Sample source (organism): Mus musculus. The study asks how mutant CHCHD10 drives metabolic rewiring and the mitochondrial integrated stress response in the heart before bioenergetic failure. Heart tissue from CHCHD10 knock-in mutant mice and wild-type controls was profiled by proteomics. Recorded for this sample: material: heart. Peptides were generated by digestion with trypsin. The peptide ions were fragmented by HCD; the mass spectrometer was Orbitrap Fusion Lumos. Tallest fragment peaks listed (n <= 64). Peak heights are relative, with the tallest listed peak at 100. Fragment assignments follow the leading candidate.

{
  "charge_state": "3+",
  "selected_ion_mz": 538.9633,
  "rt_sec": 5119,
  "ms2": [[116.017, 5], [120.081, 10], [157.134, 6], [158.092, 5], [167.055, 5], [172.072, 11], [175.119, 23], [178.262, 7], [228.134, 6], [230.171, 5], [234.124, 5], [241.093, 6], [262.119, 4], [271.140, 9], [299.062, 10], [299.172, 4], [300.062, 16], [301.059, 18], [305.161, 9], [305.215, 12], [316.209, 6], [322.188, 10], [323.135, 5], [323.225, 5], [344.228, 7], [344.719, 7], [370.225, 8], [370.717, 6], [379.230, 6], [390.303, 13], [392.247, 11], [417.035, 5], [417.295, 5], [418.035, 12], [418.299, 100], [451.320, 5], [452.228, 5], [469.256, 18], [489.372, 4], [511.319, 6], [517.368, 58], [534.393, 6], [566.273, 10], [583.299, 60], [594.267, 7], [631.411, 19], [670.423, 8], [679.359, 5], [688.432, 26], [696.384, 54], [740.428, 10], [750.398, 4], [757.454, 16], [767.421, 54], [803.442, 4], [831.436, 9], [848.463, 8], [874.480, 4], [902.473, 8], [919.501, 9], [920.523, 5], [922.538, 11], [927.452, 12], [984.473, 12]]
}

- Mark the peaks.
  175.12 [y1], 322.19 [y2], 469.26 [y3], 583.30 [y4], 696.38 [y5], 767.42 [y6], 927.45 [y7], 984.47 [y8], 418.30 [b1], 517.37 [b2], 631.41 [b3], 688.43 [b4], 848.46 [b5], 919.50 [b6], 158.09 [y1-NH3], 305.16 [y2-NH3], 452.23 [y3-NH3], 566.27 [y4-NH3], 679.36 [y5-NH3], 750.40 [y6-NH3], 670.42 [b4-H2O], 831.44 [b5-NH3], 902.47 [b6-NH3], 390.30 [a1], 489.37 [a2], 172.07 [int NG], 228.13 [int LN], 234.12 [int NF-CO], 262.12 [int NF], 271.14 [int VNG], 299.17 [int ALN], 120.08 [Imm-F], 305.22 [intact tag]

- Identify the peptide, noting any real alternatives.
  [+304.2071]-LVNGC[+57.0215]ALNFFR
P(correct): 0.99
Lower-ranked matches: n/a